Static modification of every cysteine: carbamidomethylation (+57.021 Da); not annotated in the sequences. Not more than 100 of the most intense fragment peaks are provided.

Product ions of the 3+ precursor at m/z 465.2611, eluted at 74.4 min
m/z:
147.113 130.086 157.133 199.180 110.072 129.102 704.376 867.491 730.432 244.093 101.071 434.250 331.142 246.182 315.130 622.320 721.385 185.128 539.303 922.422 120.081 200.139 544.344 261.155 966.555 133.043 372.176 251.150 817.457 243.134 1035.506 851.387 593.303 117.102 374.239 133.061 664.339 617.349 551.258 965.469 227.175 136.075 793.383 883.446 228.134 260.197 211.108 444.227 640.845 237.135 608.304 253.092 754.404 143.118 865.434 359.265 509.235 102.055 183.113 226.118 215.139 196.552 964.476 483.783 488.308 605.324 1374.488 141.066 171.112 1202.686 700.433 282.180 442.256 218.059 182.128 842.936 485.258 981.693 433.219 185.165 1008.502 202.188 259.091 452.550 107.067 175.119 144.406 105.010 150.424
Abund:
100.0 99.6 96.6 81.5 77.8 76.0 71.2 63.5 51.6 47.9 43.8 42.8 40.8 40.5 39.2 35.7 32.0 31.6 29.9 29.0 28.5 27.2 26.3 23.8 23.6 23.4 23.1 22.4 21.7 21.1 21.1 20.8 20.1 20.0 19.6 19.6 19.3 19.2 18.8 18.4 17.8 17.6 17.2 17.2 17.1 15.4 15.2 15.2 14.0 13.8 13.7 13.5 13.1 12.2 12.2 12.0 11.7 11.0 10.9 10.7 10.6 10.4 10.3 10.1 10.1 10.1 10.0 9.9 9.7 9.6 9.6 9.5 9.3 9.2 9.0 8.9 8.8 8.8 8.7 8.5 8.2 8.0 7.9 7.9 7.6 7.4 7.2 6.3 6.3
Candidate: LADQVHLEELVK
Probability correct: 99%
Competing matches: none in contention
Modified residues: none; Molecular formula: C62H104N16O20; Calculated mass: 1392.7613 Da; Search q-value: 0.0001; From protein: Xaa-Pro dipeptidase (PEPD, A0A671XC45); Organism: Sparus aurata; Measured neutral mass: 1392.761 Da; Stretches of unproven order: D3-Q4
Explained peaks: y1 +K at 147.11 | y2 +V at 246.18 | y3 +L at 359.27 | y4 +E at 488.31 | y5 +E at 617.35 | y6 +L at 730.43 | y7 +H at 867.49 | y7++ at 434.25 | y8 +V at 966.56 | y8++ at 483.78 | y10++ +DQ at 605.32 | y11++ +A at 640.85 | b2 +LA at 185.13 | b6 at 664.34 | b9 +LEE at 1035.51 | y1-H2O at 129.10 | y1-NH3 at 130.09 | y9-NH3++ at 539.30 | a2 at 157.13 | int. ADQ at 315.13 | int. LEE at 372.18 | int. LEEL at 485.26 | int. HLEE at 509.24 | immonium Q at 101.07 | immonium E at 102.06 | immonium H at 110.07

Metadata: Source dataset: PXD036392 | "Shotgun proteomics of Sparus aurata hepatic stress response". The sample was taken from Sparus aurata. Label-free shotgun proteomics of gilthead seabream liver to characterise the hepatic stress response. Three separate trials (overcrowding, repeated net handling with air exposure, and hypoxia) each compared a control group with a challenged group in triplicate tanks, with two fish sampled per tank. Sample details: material: liver; trial: net handling; time: 45 days. Cleaved with trypsin. Mass spectrometer: Q Exactive.